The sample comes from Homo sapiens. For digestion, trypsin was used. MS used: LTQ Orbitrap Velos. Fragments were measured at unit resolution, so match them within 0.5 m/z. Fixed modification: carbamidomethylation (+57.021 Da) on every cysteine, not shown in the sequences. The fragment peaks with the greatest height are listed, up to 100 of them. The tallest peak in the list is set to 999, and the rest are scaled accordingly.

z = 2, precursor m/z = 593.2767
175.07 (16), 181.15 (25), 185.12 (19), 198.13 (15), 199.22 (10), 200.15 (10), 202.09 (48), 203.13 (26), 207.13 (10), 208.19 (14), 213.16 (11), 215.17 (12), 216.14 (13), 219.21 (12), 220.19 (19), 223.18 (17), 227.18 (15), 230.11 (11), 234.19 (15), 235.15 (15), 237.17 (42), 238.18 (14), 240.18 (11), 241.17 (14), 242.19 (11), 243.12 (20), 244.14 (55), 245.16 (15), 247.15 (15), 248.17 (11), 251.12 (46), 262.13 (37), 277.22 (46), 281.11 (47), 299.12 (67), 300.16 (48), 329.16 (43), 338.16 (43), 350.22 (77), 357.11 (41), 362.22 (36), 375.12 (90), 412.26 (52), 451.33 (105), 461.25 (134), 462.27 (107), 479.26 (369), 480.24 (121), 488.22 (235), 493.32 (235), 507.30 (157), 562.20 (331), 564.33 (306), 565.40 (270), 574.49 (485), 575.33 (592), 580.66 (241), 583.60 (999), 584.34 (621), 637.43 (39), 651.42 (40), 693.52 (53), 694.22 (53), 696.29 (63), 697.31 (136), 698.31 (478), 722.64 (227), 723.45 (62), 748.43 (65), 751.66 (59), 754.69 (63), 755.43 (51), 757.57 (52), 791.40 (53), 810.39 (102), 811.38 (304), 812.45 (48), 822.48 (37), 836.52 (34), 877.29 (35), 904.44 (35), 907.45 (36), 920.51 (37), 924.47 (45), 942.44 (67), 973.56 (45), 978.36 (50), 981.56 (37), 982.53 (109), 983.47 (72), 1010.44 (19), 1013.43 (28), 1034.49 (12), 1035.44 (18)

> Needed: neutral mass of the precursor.
Result 1184.539 Da; calc: (m/z − 1.00728) × 2.

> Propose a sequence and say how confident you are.
GDAMIMEETGK(+4)
Probability correct: 0.99
Other contenders: none in contention

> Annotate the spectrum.
prec-H2O++	584.34
y(6)	698.31
y(7)	811.38
b(5)	488.22
y(9)++	507.30
b(4)	375.12
y(8)	942.44
b(7)	748.43
b(3)	244.14
b(9)	978.36
y(7) M+1	812.45
y(8)-H2O	924.47
b(4)-H2O	357.11
b(8)	877.29
y(9)	1013.43

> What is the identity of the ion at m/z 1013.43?
m/z 1013.43, ion y(9), the last 9 residues (AMIMEETGK), charge 1+.

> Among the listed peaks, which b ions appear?
b3, b4, b5, b7, b8 and b9.

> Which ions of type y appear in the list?
y6, y7, y8 and y9.

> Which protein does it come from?
Proliferation-associated protein 2G4 (PA2G4, Q9UQ80), residues 52 to 62.